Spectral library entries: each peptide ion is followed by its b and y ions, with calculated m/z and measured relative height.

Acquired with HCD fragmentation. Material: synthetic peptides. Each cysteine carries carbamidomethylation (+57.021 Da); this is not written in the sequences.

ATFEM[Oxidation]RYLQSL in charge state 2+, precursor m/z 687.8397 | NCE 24
132.1019	24	y1
173.0921	17	b2
219.1339	100	y2
347.1925	26	y3
449.2031	7	b4
458.2051	9	b7++
460.2766	6	y4
514.7471	20	b8++
578.7764	73	b9++
601.7974	17	y9++
622.2924	66	b10++
652.3212	9	y10++
752.3396	7	b6
779.4410	10	y6
915.4029	23	b7
926.4764	20	y7
1028.4869	76	b8
1055.5190	15	y8
1156.5455	79	b9
1202.5874	16	y9
1243.5776	12	b10

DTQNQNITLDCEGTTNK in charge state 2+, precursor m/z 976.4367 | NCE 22
147.1128	4	y1
261.1557	7	y2
345.1405	4	b3
362.2034	12	y3
459.1834	10	b4
463.2511	6	y4
520.2725	16	y5
587.2420	19	b5
649.3151	7	y6
701.2849	13	b6
747.3486	1	y13++
804.3701	10	y14++
809.3458	18	y7
814.3690	53	b7
868.3994	19	y15++
915.4166	10	b8
918.9233	3	y16++
924.3727	54	y8
1028.5007	12	b9
1037.4568	28	y9
1138.5045	100	y10
1143.5277	4	b10
1251.5885	19	y11
1365.6315	25	y12
1432.6010	3	b12
1493.6901	7	y13
1590.6700	3	b14
1607.7330	9	y14

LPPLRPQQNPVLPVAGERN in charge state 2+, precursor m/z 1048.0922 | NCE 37
133.0608	3	y1
211.1441	30	b2
289.1619	18	y2
308.1969	15	b3
418.2045	2	y3
421.2809	5	b4
475.2259	7	y4
522.8011	15	b9++
546.2631	6	y5
571.3275	12	b10++
577.3820	28	b5
620.8617	14	b11++
677.4037	4	b12++
742.3842	31	y7
759.9048	2	y14++
802.4934	3	b7
837.9553	5	y15++
855.4683	10	y8
930.5519	6	b8
943.0237	9	y17++
954.5367	3	y9
982.0654	30	b18++
991.5502	100	y18++
1044.5948	25	b9
1051.5895	30	y10
1165.6324	8	y11
1240.7161	19	b11
1293.6909	3	y12
1353.8002	28	b12
1518.8024	37	y14
1549.9213	4	b14
1807.0225	3	b17

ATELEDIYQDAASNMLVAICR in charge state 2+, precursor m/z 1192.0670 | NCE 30
173.0921	4	b2
175.1190	13	y1
302.1347	26	b3
335.1496	46	y2
415.2187	17	b4
448.2337	27	y3
519.2708	100	y4
544.2613	12	b5
618.3392	31	y5
659.2883	43	b6
731.4233	21	y6
772.3723	19	b7
862.4637	10	y7
935.4357	8	b8
976.5067	22	y8
1063.5387	53	y9
1134.5758	39	y10
1205.6129	39	y11
1320.6399	48	y12
1448.6985	42	y13
1611.7617	46	y14
1839.8728	4	y16

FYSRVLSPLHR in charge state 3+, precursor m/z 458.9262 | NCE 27
175.1190	9	y1
261.6610	24	y4++
277.6397	1	b4++
305.1770	7	y5++
311.1390	5	b2
312.1779	10	y2
327.1739	3	b5++
383.7159	2	b6++
425.2619	9	y3
427.2320	2	b7++
489.3038	1	y8++
522.3147	36	y4
532.8198	100	y9++
554.2722	4	b4
609.3467	18	y5
614.3515	85	y10++
653.3406	7	b5
722.4308	3	y6
766.4246	7	b6
821.4992	1	y7
853.4567	12	b7